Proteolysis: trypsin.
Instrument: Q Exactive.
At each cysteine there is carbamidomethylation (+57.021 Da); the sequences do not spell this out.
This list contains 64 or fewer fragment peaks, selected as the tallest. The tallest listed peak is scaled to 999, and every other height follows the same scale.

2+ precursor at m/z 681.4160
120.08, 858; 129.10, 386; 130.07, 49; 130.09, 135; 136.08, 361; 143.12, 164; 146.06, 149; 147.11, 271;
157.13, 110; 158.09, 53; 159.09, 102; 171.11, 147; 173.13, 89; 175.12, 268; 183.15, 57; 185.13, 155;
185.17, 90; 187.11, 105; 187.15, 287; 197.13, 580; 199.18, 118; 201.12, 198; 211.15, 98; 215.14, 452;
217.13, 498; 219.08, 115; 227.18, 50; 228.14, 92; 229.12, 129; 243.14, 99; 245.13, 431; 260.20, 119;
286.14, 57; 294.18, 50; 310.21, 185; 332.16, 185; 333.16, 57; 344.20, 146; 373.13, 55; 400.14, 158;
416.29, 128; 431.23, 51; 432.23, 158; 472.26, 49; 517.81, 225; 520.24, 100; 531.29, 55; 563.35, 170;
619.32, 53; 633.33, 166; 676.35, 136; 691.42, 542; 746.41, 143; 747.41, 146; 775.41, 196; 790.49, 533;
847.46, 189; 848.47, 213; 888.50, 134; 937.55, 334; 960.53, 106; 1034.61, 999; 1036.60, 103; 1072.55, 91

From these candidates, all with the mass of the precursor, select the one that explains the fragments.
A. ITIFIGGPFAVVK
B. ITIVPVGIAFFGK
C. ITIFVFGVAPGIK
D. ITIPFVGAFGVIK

Answer: D (ITIPFVGAFGVIK).

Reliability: almost certain
Identified fragments: {"imm F": 120.08, "y1-H2O": 129.10, "y1-NH3": 130.09, "y1": 147.11, "internal IP-CO": 183.15, "a2": 187.15, "b2-H2O": 197.13, "internal IP": 211.15, "b2": 215.14, "internal PF-CO": 217.13, "internal VGA": 228.14, "internal PF": 245.13, "y2": 260.20, "b3-H2O": 310.21, "internal PFV": 344.20, "y4": 416.29, "internal PFVGA": 472.26, "y10^2": 517.81, "y5": 563.35, "internal PFVGAF": 619.32, "y7": 691.42, "y8": 790.49, "y9": 937.55, "y10": 1034.61}